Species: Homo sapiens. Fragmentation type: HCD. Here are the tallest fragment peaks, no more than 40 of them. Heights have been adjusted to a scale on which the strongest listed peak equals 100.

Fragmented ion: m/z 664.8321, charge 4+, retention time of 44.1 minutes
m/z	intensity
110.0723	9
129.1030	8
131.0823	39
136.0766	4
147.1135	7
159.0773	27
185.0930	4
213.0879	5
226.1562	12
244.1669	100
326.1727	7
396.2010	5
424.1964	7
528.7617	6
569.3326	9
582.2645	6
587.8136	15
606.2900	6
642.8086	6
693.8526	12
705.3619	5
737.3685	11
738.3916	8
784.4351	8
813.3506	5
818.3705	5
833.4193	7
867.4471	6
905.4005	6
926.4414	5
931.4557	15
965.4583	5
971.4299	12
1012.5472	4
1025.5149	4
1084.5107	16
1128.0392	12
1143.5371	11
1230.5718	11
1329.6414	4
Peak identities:
110.0723  imm(H)
129.1030  y_1-H2O+
131.0823  a_2+
136.0766  imm(Y)
147.1135  y_1+
159.0773  b_2+
185.0930  internal-SP
213.0879  internal-PD
226.1562  y_2-H2O+
244.1669  y_2+
326.1727  internal-PID
424.1964  internal-ASQH
569.3326  y_5+
582.2645  b_6+
587.8136  y_10++
606.2900  internal-PEHLE
693.8526  y_12++
737.3685  y_13++
833.4193  y_22+++
971.4299  b_9+
1084.5107  b_10+
Interpretation: SAASQHPEYLVSPDPEHLEPIDPK
Chance of being right: 90%
Lower-ranked matches: nothing close
Backbone bonds with an ion: 10 of 23